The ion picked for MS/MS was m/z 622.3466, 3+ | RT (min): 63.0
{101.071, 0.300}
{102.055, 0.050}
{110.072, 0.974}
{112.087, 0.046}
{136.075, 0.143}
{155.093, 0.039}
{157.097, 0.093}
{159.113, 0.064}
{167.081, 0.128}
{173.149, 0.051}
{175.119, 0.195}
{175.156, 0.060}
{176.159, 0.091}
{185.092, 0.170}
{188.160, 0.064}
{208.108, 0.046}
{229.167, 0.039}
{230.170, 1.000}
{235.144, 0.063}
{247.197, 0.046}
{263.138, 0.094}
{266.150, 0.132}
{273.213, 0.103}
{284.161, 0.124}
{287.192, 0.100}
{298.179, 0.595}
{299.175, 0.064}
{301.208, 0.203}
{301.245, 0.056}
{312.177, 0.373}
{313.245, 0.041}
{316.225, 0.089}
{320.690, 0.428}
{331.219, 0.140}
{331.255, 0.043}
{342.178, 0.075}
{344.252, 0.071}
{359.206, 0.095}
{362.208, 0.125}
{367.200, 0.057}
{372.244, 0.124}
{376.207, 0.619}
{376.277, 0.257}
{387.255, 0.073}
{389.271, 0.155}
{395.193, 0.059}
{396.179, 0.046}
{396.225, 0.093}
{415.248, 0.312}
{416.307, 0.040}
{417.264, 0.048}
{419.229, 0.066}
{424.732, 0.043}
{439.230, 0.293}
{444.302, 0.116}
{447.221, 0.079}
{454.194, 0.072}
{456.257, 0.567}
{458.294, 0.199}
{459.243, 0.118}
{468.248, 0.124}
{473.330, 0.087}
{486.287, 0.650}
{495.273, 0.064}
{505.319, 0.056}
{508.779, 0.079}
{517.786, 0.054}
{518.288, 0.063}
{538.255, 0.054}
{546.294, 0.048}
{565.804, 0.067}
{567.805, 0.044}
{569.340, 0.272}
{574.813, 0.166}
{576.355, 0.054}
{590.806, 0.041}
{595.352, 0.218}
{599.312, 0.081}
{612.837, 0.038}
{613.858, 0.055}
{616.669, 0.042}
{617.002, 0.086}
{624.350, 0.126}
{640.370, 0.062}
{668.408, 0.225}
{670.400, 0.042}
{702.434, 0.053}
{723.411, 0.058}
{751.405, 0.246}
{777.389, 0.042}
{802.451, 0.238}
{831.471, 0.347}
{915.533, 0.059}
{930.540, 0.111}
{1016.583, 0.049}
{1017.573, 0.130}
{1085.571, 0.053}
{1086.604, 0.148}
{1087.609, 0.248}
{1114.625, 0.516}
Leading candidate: [TMT6plex]-GQAHQPSVYVLPPSR [firm, 99%]
Elemental formula: C81[13C]4H134N23[15N]O23
Monoisotopic mass: 1864.0158 Da
Precursor error: +1.2 ppm
Share of listed intensity explained: 64%
Backbone bonds with an ion: 13 of 14
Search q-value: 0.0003
Measured neutral mass: 1864.018 Da
Ions assigned: 101.07 immonium Q; 110.07 immonium H; 112.09 immonium R-NH3; 136.08 immonium Y; 157.10 internal-PS-CO; 167.08 internal-PS-H2O; 175.12 y1; 185.09 internal-PS; 230.17 whole tag; 235.14 internal-VY-CO; 263.14 internal-VY; 266.15 internal-PSV-H2O; 284.16 internal-PSV; 287.19 b1; 312.18 b4++; 342.18 y3-NH3; 359.21 y3; 362.21 internal-VYV; 367.20 b5-H2O++; 376.21 b5++; 387.26 a2; 415.25 b2; 424.73 b6++; 439.23 y4-NH3; 447.22 internal-PSVY; 456.26 y4; 458.29 a3; 459.24 b7-H2O++; 468.25 b7++; 486.29 b3; 508.78 b8-H2O++; 517.79 b8++; 518.29 b8++ isotope; 546.29 internal-PSVYV; 569.34 y5; 590.81 b9-NH3++; 599.31 b9++; 612.84 y11-H2O++; 616.67 precursor-NH3+++; 617.00 precursor-NH3+++ isotope; 668.41 y6; 723.41 a5; 751.41 b5; 831.47 y7; 930.54 y8; 1017.57 y9; 1114.63 y10

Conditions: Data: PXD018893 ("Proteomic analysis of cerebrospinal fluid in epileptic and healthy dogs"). Taxonomy: Canis lupus familiaris. Conditions of this sample: material: cerebrospinal fluid. The peptides result from digestion with trypsin. Mass spectrometer used: Q Exactive Plus.